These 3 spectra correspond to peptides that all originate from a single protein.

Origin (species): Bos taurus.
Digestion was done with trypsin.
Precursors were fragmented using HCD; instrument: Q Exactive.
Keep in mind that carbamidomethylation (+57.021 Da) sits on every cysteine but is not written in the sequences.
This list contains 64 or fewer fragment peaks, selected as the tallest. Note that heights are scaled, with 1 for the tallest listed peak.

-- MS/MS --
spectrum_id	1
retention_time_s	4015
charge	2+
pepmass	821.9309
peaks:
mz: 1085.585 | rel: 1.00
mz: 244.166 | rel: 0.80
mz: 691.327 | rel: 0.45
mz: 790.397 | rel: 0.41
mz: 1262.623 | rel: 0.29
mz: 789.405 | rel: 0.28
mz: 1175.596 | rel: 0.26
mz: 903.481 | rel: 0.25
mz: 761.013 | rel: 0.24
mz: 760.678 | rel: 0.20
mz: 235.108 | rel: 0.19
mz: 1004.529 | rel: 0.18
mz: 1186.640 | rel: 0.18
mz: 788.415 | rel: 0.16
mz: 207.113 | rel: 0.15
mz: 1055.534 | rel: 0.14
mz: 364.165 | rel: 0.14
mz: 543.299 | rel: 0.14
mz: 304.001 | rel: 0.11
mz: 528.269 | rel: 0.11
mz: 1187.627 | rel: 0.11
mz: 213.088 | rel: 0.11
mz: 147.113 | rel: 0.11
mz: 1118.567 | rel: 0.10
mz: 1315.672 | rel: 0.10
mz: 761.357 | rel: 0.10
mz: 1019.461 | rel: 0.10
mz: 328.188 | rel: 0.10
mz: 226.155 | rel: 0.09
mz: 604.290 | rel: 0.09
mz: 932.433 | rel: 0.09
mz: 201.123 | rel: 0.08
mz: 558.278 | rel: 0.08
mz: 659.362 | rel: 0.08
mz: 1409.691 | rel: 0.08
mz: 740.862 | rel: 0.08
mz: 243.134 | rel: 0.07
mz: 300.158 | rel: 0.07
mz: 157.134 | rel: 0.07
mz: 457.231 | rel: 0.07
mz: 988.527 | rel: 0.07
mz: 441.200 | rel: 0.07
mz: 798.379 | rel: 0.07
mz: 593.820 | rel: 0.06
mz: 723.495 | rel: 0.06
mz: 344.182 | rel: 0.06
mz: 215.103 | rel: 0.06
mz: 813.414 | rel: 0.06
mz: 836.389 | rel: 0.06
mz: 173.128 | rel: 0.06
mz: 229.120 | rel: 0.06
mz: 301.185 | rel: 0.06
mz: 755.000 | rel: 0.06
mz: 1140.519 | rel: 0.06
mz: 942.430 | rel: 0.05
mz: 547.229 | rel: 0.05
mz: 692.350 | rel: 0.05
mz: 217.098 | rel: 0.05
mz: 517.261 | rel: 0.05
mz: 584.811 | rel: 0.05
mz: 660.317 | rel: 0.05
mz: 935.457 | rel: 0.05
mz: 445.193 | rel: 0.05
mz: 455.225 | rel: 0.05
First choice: VDIETPSLEGTVTGPK
Estimated confidence: firm, 99%
Fragment ions:
mz,ion
1085.585,y11
244.166,y2
1186.640,y12
788.415,y8
543.299,y11^2+
147.113,y1
1315.672,y13
328.188,b3
226.155,y2-H2O
558.278,b5
300.158,int LEG
457.231,b4
988.527,y10
593.820,y12^2+
344.182,int IET
215.103,b2
813.414,prec-NH3^2+
301.185,y3
584.811,y12-H2O^2+
Looks chimeric with: FSFSGNTLVSSSADPK (2+, m/z 822.40): b2 235.108, y5 517.261, y7 691.327, y8 790.397, y9 903.481, y10 1004.529, y11 1118.567, y12 1175.596, y13 1262.623, y14 1409.691

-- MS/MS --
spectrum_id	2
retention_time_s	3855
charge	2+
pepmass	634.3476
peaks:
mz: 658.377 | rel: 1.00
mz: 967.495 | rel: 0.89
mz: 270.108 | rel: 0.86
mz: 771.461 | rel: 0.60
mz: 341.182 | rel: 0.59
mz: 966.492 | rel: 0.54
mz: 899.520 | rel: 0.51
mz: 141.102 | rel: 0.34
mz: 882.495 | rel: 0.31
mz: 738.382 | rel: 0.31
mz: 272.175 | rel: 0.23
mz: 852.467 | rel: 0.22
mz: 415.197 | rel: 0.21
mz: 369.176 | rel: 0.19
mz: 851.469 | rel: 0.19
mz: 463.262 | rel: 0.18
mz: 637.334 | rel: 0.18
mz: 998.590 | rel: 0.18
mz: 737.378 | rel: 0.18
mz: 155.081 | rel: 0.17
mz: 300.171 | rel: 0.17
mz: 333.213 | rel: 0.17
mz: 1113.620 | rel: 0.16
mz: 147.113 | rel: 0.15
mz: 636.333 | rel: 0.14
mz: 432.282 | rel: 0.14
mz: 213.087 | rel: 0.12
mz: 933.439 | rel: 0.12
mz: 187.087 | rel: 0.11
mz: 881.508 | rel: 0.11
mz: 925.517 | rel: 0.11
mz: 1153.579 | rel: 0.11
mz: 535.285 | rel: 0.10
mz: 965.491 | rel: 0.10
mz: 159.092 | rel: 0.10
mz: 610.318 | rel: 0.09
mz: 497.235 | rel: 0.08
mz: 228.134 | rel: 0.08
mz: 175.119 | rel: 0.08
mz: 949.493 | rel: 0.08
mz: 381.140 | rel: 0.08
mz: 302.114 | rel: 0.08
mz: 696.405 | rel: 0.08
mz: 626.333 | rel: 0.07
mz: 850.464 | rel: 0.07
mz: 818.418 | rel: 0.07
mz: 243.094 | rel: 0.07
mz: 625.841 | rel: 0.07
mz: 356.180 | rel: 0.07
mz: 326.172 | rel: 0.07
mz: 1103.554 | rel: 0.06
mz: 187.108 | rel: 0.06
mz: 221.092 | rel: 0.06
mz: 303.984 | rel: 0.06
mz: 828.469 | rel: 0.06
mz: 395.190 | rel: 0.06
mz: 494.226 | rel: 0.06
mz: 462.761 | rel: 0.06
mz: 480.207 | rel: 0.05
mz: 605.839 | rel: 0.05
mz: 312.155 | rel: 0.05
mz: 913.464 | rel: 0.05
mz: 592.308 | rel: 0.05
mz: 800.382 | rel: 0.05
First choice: GPDVQLPEVSVK
Estimated confidence: firm, 99%
Fragment ions:
mz,ion
658.377,y6
270.108,b3
771.461,y7
341.182,a4
899.520,y8
882.495,y8-NH3
369.176,b4
998.590,y9
155.081,b2
333.213,y3
1113.620,y10
147.113,y1
432.282,y4
213.087,int PD
881.508,y8-H2O
610.318,b6
497.235,b5
228.134,int VQ
625.841,prec-NH3^2+
326.172,int PEV
187.108,int VS
480.207,b5-NH3
605.839,y11^2+
312.155,int PDV
592.308,b6-H2O
Looks chimeric with: LWDLTTGTTTR (2+, m/z 632.83): y1 175.119, b2 300.171, b3 415.197, y5 535.285, y6 636.333, y7 737.378, y8 850.464, y9 965.491

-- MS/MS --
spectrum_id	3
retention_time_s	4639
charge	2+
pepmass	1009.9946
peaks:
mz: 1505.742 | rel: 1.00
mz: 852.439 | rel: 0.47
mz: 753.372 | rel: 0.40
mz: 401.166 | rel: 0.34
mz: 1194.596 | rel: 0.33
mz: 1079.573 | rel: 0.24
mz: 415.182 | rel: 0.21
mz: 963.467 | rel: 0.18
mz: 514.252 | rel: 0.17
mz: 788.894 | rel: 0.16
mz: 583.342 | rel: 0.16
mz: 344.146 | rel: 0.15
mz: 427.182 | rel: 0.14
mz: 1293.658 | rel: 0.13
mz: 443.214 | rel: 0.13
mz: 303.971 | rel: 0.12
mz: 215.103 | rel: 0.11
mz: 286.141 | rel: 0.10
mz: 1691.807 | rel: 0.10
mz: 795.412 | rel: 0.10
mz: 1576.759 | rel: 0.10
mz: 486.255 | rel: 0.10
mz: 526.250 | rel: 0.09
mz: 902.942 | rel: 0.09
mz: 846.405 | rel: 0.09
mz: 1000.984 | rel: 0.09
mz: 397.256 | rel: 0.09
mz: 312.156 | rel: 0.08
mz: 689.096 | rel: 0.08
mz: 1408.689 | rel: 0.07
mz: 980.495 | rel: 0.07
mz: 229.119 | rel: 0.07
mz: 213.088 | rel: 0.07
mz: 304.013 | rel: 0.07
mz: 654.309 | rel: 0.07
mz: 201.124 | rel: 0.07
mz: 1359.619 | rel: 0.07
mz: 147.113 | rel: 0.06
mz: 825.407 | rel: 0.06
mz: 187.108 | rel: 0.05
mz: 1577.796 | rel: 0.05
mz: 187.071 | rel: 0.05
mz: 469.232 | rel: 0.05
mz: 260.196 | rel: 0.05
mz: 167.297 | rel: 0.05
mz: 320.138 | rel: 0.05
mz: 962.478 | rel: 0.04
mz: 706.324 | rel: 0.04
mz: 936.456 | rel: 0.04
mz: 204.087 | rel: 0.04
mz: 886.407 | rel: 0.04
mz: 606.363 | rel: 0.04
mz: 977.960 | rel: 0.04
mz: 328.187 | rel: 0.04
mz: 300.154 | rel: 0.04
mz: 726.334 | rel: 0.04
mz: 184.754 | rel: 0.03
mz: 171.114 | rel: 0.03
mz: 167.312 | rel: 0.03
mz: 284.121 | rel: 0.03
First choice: VDIDAPDVDVQGPDWHLK
Estimated confidence: firm, 99%
Fragment ions:
mz,ion
1505.742,y13
852.439,y7
753.372,y13^2+
1194.596,y10
1079.573,y9
415.182,int DIDA
963.467,y8-NH3
514.252,b5
788.894,y14^2+
583.342,y4
344.146,int DID
427.182,int PDVD
1293.658,y11
443.214,b4
215.103,b2
1691.807,y15
795.412,y6
486.255,a5
526.250,int PDVDV
902.942,y16^2+
846.405,y15^2+
1000.984,prec-H2O^2+
397.256,y3
312.156,int PDV
1408.689,y12
980.495,y8
229.119,int DI
213.088,int PD
654.309,int PDVDVQ
201.124,int DI-CO
147.113,y1
825.407,b8
187.108,a2
187.071,int DA
260.196,y2
962.478,y8-H2O
328.187,b3
300.154,int IDA
726.334,b7

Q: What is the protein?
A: AHNAK nucleoprotein (AHNAK, A0A3Q1NE82).